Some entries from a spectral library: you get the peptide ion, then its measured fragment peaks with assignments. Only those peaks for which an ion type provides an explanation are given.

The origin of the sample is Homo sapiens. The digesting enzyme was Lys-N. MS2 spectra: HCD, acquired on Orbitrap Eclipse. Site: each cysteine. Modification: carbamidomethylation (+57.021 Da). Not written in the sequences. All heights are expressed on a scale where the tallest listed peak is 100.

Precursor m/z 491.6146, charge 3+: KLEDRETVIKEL
129.114	39	Imm-R
132.102	62	y1
243.134	86	y2-H2O
485.945	38	parent-NH3 3+
486.268	100	b8 2+
542.802	47	b9 2+
551.813	26	y9 2+
607.325	82	y10-H2O 2+
616.331	64	y10 2+
672.872	55	y11 2+
954.493	44	b8-NH3
971.510	45	b8
1084.597	39	b9
Match confidence: very strong, 99%